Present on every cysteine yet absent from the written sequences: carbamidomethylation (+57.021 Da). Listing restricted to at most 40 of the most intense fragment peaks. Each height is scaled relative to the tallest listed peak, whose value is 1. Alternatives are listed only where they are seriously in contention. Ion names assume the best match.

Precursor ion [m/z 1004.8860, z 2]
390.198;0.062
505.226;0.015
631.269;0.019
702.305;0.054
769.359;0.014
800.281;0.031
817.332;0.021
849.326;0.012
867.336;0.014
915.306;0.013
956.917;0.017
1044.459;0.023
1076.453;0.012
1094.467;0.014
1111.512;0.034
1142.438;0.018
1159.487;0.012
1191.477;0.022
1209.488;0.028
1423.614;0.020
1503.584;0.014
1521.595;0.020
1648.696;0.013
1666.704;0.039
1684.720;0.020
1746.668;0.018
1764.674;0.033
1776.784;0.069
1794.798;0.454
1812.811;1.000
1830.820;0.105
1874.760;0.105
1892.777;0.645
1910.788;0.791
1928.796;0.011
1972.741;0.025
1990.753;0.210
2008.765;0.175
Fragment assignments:
* 390.20 = y4
* 505.23 = y5
* 631.27 = y7-H3PO4
* 702.31 = y8-H3PO4
* 769.36 = b7-H3PO4
* 800.28 = y8
* 817.33 = y9-H3PO4
* 849.33 = b7-H2O
* 867.34 = b7
* 915.31 = y9
* 1044.46 = y11-H3PO4
* 1076.45 = b9-H2O
* 1094.47 = b9
* 1111.51 = b10-H3PO4
* 1142.44 = y11
* 1159.49 = y12-H3PO4
* 1191.48 = b10-H2O
* 1209.49 = b10
* 1521.60 = b14-H3PO4
* 1764.67 = b17-H3PO4
* 2008.77 = prec
Putative peptide: ENRGS(+79.97)KDNIDAGS(+79.97)DGGEK
ID confidence: 0.90
Chemical formula: C71H119N25O39P2
Share of listed intensity explained: 15%
Cleavages seen: 5 of 17
Measured neutral mass: 2007.757 Da
Order not fixed by the main ion series: E1-D7, N8-I9, A11-S13, G15-K18

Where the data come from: The sample is from Exaiptasia diaphana. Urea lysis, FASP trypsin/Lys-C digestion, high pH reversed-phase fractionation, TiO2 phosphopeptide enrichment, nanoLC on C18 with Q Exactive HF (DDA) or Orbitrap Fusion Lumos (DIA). Cleaved with trypsin. Note that fragments of known charge are reported as if singly charged.